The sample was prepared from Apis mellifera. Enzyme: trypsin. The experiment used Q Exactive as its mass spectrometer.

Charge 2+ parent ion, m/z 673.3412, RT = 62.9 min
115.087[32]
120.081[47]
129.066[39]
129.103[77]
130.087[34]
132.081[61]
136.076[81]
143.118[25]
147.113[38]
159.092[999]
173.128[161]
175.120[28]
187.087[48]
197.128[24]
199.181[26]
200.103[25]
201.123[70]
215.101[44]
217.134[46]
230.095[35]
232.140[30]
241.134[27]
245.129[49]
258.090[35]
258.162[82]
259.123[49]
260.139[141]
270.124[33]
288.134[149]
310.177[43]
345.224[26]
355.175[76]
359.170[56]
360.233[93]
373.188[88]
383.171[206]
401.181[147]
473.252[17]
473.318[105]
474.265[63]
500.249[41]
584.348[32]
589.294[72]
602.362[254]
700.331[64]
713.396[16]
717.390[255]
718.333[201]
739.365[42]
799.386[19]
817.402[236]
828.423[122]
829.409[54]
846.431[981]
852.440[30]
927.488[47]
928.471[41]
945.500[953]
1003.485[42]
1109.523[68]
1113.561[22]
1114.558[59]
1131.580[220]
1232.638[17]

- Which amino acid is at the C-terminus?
  Residue: lysine (K).

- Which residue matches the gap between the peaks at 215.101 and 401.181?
  Gap 186.080: tryptophan (W), residue mass 186.079.

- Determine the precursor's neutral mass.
  It is 1344.668 Da, since (m/z − 1.00728) × 2 gives that value.

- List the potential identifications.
  [Acetyl]-ATWVEDEIGRK, probability 0.99

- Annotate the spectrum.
    147.11 y1
  360.23 y3
  473.32 y4
  602.36 y5
  717.39 y6
  846.43 y7
  945.50 y8
  473.25 y8++
  1131.58 y9
  1232.64 y10
  215.10 b2
  401.18 b3
  500.25 b4
  129.10 y1-H2O
  130.09 y1-NH3
  584.35 y5-H2O
  828.42 y7-H2O
  829.41 y7-NH3
  927.49 y8-H2O
  928.47 y8-NH3
  1113.56 y9-H2O
  1114.56 y9-NH3
  383.17 b3-H2O
  373.19 a3
  260.14 TW-CO internal
  270.12 TW-H2O internal
  288.13 TW internal
  159.09 Imm-W

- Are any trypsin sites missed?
  The chain stayed uncut after R10, which makes 1.